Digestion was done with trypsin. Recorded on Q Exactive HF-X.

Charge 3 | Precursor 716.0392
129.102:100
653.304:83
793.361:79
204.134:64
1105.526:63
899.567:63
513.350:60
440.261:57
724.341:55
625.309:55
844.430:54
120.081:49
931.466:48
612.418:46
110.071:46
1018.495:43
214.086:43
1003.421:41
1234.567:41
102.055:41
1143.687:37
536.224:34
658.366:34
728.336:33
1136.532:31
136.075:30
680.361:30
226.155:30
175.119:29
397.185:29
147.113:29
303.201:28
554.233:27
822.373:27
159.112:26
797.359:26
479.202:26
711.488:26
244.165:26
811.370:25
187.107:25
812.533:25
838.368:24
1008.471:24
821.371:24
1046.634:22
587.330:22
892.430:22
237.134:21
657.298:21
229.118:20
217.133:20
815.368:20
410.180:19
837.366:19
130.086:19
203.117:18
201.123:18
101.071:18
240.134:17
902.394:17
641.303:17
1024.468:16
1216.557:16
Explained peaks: [(175.12, "y1+"), (513.35, "y4+"), (612.42, "y5+"), (711.49, "y6+"), (812.53, "y7+"), (899.57, "y8+"), (1046.63, "y9+"), (1143.69, "y10+"), (1003.42, "b8+"), (102.06, "immonium E"), (120.08, "immonium F")]
Rank 1: TC[+119.0041]PKPDELPFSTVVPLKR
Certainty: 35%
Not ruled out: anything else (confidence 65%)